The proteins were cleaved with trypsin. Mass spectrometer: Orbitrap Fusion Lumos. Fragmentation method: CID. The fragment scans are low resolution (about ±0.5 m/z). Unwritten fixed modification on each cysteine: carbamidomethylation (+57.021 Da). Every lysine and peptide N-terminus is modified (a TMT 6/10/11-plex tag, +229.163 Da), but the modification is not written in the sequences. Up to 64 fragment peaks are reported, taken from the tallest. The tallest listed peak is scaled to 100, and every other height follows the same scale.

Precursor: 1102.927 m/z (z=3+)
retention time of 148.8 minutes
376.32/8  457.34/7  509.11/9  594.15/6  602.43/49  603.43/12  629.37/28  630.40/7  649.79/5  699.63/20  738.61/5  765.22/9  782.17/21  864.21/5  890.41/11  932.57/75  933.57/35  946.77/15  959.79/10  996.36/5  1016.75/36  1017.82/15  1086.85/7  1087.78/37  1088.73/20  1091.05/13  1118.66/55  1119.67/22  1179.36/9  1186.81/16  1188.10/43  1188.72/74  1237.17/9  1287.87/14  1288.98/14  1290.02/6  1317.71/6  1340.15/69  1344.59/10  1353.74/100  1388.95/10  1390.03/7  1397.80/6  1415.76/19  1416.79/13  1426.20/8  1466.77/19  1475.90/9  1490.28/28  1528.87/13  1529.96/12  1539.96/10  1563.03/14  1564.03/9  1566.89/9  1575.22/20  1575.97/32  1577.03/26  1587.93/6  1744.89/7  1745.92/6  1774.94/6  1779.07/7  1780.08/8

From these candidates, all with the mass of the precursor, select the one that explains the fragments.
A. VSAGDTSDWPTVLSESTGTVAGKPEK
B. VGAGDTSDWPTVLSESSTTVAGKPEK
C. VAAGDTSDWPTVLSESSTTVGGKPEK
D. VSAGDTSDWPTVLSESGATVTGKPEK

Answer: B

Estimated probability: 99%
Peak labels: y1 (376.32), y3 (602.43), y4 (959.79), y5 (1016.75), y5²⁺ (509.11), y6 (1087.78), y7 (1186.81), y8 (1287.87), y9 (1388.95), y10 (1475.90), y10²⁺ (738.61), y11 (1563.03), y11²⁺ (782.17), y13 (1779.07), y13²⁺ (890.41), y14²⁺ (946.77), y15²⁺ (996.36), y18²⁺ (1188.10), y21²⁺ (1340.15), b3 (457.34), b5 (629.37), b8 (932.57), b9 (1118.66), b12 (1415.76), b13 (1528.87), b13²⁺ (765.22), b15 (1744.89), y18-H2O²⁺ (1179.36), b15-H2O²⁺ (864.21), a14 (1587.93), y3+i (603.43), b5+i (630.40), b8+i (933.57), y5+i (1017.82), y6+i (1088.73), b9+i (1119.67), y8+i (1288.98), y9+i (1390.03), b12+i (1416.79), b13+i (1529.96), y11+i (1564.03), b15+i (1745.92), y13+i (1780.08)